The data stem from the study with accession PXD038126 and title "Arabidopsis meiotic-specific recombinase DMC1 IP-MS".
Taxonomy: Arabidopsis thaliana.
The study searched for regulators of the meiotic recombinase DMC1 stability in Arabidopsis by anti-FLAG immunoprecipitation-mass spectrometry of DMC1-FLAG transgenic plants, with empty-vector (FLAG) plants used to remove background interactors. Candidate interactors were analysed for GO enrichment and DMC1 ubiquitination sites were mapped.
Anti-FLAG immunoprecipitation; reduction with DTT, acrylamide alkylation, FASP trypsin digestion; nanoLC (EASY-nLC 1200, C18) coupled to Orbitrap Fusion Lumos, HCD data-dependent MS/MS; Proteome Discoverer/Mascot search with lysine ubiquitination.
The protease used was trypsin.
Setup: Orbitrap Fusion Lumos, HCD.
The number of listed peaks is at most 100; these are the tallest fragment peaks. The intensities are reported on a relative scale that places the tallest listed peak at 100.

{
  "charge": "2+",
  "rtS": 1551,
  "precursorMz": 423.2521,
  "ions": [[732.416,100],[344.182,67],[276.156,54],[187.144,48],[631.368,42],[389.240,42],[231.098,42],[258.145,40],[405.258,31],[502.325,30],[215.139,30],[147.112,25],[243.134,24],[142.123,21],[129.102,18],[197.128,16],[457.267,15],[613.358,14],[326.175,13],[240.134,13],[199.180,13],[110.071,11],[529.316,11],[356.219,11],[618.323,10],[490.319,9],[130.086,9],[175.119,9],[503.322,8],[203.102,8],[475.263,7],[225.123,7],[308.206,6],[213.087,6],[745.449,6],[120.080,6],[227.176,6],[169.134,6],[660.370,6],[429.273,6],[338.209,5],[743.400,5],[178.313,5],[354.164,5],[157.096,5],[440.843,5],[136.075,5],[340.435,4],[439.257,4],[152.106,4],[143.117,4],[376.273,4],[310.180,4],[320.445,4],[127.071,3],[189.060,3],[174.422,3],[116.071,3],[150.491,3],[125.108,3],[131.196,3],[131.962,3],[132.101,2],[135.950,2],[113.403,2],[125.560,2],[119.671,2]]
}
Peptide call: ITELIEK
Probability: 0.98
Alternatives: none in contention
Modified residues: none; Theoretical neutral mass: 844.4906 Da; Error: -1.1 ppm; Cleavages seen: 6 of 6; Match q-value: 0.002; Neutral mass: 844.490 Da; Residues whose order the peaks leave open: none
Peak annotations: 129.102 -> y1-H2O; 130.086 -> y1-NH3; 147.112 -> y1; 187.144 -> a2; 197.128 -> b2-H2O; 199.180 -> LI-CO internal; 203.102 -> TE-CO internal; 213.087 -> TE-H2O internal; 215.139 -> b2; 225.123 -> EL-H2O internal; 227.176 -> LI internal; 231.098 -> TE internal; 243.134 -> EL internal; 258.145 -> y2-H2O; 276.156 -> y2; 326.175 -> b3-H2O; 338.209 -> ELI-H2O internal; 344.182 -> b3; 356.219 -> ELI internal; 389.240 -> y3; 429.273 -> a4; 439.257 -> b4-H2O; 457.267 -> b4; 502.325 -> y4; 613.358 -> y5-H2O; 631.368 -> y5; 732.416 -> y6